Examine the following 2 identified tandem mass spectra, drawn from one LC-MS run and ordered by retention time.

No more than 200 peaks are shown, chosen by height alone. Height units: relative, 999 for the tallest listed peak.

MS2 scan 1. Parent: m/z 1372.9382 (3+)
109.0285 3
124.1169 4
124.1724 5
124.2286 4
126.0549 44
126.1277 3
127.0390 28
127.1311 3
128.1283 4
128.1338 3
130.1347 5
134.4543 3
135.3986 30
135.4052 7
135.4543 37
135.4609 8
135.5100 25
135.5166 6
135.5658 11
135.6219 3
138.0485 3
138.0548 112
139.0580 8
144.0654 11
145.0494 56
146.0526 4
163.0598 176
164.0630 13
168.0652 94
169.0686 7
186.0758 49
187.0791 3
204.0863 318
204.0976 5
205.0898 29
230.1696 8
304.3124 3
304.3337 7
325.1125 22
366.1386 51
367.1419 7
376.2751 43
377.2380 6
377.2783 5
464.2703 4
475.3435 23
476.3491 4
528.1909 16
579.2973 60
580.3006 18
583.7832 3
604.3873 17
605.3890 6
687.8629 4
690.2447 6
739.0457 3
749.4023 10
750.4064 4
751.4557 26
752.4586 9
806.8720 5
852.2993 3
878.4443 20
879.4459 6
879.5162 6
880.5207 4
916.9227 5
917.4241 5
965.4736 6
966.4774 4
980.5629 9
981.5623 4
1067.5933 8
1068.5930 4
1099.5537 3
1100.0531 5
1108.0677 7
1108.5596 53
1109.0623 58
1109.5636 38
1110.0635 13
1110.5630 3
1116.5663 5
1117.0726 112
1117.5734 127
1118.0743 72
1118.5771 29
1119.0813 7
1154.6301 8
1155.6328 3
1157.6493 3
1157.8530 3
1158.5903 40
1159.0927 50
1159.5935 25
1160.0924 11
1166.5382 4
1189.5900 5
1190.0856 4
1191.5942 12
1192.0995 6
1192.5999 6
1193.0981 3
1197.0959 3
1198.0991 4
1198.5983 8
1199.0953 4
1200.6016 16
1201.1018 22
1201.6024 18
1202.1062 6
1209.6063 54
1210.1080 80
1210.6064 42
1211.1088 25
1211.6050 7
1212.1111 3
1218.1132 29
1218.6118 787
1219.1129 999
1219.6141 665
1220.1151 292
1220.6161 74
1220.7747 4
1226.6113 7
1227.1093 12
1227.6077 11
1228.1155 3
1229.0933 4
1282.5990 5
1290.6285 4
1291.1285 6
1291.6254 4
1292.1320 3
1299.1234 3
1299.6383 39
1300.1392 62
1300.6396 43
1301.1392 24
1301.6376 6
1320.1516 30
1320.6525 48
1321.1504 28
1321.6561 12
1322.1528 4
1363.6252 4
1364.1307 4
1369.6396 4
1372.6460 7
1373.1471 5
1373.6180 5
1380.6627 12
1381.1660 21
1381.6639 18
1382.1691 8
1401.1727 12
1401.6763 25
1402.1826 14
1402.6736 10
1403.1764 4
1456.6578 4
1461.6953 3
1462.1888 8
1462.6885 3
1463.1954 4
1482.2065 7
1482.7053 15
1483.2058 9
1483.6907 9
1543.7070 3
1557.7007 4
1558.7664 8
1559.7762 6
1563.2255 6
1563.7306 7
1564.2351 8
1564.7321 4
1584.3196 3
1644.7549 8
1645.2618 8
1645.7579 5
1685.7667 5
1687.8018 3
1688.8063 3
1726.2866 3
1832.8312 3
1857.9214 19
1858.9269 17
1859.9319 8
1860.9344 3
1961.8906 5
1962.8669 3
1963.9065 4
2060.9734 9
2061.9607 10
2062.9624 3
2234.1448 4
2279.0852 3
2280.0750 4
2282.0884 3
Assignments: y1 at 376.2751; y2 at 475.3435; y3 at 604.3873; y4 at 751.4557; y6 at 980.5629; y7 at 1067.5933; y8 at 1154.6301; b3 at 579.2973; b5 at 749.4023; b6 at 878.4443; HexNAc fragment oxonium at 138.0548; HexNAc fragment oxonium at 144.0654; HexNAc-2H2O oxonium at 168.0652; HexNAc-H2O oxonium at 186.0758; HexNAc oxonium at 204.0863; HexHexNAc oxonium at 366.1386; Hex2HexNAc oxonium at 528.1909; Y0²⁺ at 1117.0726; Y1²⁺ at 1218.6118; Y2²⁺ at 1320.1516; Y3²⁺ at 1401.1727; whole tag at 230.1696; reporter at 126.1277; reporter at 127.1311; reporter at 128.1283; reporter at 128.1338; reporter at 130.1347; HexNAc fragment oxonium iso1 at 139.0580; HexNAc-2H2O oxonium iso1 at 169.0686; HexNAc-H2O oxonium iso1 at 187.0791; HexNAc oxonium iso1 at 205.0898; HexHexNAc oxonium iso1 at 367.1419; y1 iso1 at 377.2783; y2 iso1 at 476.3491; b3 iso1 at 580.3006; y3 iso1 at 605.3890; b5 iso1 at 750.4064; y4 iso1 at 752.4586; b6 iso1 at 879.4459; y6 iso1 at 981.5623; y7 iso1 at 1068.5930; Y0²⁺ iso1 at 1117.5734; Y0²⁺ iso2 at 1118.0743; Y0²⁺ iso3 at 1118.5771; y8 iso1 at 1155.6328; Y1²⁺ iso1 at 1219.1129; Y1²⁺ iso2 at 1219.6141; Y1²⁺ iso3 at 1220.1151; Y2²⁺ iso1 at 1320.6525; Y2²⁺ iso2 at 1321.1504; Y2²⁺ iso3 at 1321.6561; Y3²⁺ iso1 at 1401.6763; Y3²⁺ iso2 at 1402.1826; Y3²⁺ iso3 at 1402.6736
Top hit: (tmt)-FSDGLESNSSTQFEVK(tmt) carrying about 1882 Da of N-glycan of unsettled composition, taking the precursor as the M+2 isotope peak (fairly confident, 90%)

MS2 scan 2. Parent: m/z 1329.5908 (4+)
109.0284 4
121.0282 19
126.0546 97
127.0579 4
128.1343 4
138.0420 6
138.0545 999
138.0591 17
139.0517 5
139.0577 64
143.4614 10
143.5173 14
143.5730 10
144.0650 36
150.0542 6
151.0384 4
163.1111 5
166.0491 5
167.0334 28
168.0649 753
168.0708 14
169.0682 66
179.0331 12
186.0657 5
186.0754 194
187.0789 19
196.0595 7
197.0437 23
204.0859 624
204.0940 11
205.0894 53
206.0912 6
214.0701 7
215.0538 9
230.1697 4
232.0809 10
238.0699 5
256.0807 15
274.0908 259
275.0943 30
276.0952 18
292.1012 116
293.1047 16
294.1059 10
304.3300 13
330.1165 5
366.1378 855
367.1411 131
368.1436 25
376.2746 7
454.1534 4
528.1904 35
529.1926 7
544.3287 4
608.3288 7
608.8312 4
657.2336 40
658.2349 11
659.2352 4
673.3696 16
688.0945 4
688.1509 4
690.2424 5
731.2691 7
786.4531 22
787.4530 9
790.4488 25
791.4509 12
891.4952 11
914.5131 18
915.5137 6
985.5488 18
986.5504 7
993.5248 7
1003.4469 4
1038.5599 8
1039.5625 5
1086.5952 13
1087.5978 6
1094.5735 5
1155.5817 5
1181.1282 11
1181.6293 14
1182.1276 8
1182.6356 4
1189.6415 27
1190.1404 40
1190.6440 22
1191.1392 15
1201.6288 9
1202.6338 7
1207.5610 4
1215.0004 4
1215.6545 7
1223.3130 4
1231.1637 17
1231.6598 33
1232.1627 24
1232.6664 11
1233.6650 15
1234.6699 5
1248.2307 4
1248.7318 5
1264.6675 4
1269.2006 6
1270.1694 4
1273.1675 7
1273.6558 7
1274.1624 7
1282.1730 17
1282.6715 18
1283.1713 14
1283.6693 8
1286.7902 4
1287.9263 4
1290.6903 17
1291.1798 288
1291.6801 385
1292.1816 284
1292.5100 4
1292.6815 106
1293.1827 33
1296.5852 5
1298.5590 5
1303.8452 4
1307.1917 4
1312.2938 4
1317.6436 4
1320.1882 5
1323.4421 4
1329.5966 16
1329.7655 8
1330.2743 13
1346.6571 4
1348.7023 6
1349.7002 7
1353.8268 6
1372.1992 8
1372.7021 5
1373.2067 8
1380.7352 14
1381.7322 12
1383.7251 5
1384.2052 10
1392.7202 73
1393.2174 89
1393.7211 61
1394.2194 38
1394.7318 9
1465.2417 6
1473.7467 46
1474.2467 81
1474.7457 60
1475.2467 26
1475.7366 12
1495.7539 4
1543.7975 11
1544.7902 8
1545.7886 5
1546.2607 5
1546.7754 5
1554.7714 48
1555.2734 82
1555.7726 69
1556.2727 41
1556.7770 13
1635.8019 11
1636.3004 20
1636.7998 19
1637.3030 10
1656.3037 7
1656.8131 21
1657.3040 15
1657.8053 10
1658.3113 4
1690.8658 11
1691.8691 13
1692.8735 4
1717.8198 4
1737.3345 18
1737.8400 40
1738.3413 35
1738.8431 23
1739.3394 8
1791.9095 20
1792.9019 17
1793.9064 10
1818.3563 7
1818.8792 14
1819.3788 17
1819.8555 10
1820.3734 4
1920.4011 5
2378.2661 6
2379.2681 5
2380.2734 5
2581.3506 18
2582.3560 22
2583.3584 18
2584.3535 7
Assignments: b4 at 673.3696; b5 at 786.4531; b6 at 914.5131; b7 at 985.5488; b8 at 1086.5952; b9 at 1233.6650; b10 at 1380.7352; b11 at 1543.7975; b12 at 1690.8658; b13 at 1791.9095; HexNAc fragment oxonium at 138.0545; HexNAc fragment oxonium at 144.0650; HexNAc-2H2O oxonium at 168.0649; HexNAc-H2O oxonium at 186.0754; HexNAc oxonium at 204.0859; NeuAc-H2O oxonium at 274.0908; NeuAc oxonium at 292.1012; HexHexNAc oxonium at 366.1378; Hex2HexNAc oxonium at 528.1904; HexHexNAcNeuAc oxonium at 657.2336; Y0²⁺ at 1189.6415; Y1²⁺ at 1291.1798; Y2²⁺ at 1392.7202; Y3²⁺ at 1473.7467; Y4²⁺ at 1554.7714; Y5²⁺ at 1635.8019; Y1 at 2581.3506; whole tag at 230.1697; reporter at 128.1343; HexNAc fragment oxonium iso1 at 139.0577; HexNAc-2H2O oxonium iso1 at 169.0682; HexNAc-H2O oxonium iso1 at 187.0789; HexNAc oxonium iso1 at 205.0894; HexNAc oxonium iso2 at 206.0912; NeuAc-H2O oxonium iso1 at 275.0943; NeuAc oxonium iso1 at 293.1047; HexHexNAc oxonium iso1 at 367.1411; HexHexNAc oxonium iso2 at 368.1436; Hex2HexNAc oxonium iso1 at 529.1926; HexHexNAcNeuAc oxonium iso1 at 658.2349; HexHexNAcNeuAc oxonium iso2 at 659.2352; b5 iso1 at 787.4530; b6 iso1 at 915.5137; b7 iso1 at 986.5504; b8 iso1 at 1087.5978; Y0²⁺ iso1 at 1190.1404; Y0²⁺ iso2 at 1190.6440; Y0²⁺ iso3 at 1191.1392; b9 iso1 at 1234.6699; Y1²⁺ iso1 at 1291.6801; Y1²⁺ iso2 at 1292.1816; Y1²⁺ iso3 at 1292.6815; b10 iso1 at 1381.7322; Y2²⁺ iso1 at 1393.2174; Y2²⁺ iso2 at 1393.7211; Y2²⁺ iso3 at 1394.2194; Y3²⁺ iso1 at 1474.2467; Y3²⁺ iso2 at 1474.7457; Y3²⁺ iso3 at 1475.2467; b11 iso1 at 1544.7902; b11 iso2 at 1545.7886; Y4²⁺ iso1 at 1555.2734; Y4²⁺ iso2 at 1555.7726; Y4²⁺ iso3 at 1556.2727; Y5²⁺ iso1 at 1636.3004; Y5²⁺ iso2 at 1636.7998; Y5²⁺ iso3 at 1637.3030; b12 iso1 at 1691.8691; b12 iso2 at 1692.8735; b13 iso1 at 1792.9019; b13 iso2 at 1793.9064; Y1 iso1 at 2582.3560; Y1 iso2 at 2583.3584; Y1 iso3 at 2584.3535
Top hit: (tmt)-SVQEIQATFFYFTPN(HexNAc6Hex7NeuAc2)K(tmt) selected as M+2 (fairly confident, 90%)
Mods: a TMT 6/10/11-plex tag on the N-terminus, an N-glycan of composition HexNAc6Hex7NeuAc2 on N15 and a TMT 6/10/11-plex tag on K16; Intensity explained: 84%; Bond coverage: 10 of 15; Order not shown by the fragments: S1-E4, P14-K16

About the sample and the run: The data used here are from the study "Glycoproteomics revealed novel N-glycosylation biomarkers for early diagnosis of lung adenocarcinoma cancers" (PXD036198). Organism of origin: Homo sapiens. The study asked whether plasma protein N-glycosylation sites can serve as biomarkers for early diagnosis of lung adenocarcinoma. Plasma from stage I lung adenocarcinoma patients and healthy controls was TMT-labelled, enriched for N-glycopeptides and analysed by LC-MS/MS. Only a few fraction runs of one multiplexed set are deposited here. Recorded for this sample: material: blood plasma; extract: HILIC-enriched N-glycopeptides, deglycosylated with PNGase F; mixed groups: stage I lung adenocarcinoma and healthy controls. The proteins had been digested by trypsin. Fragmentation: HCD; instrument: Q Exactive HF.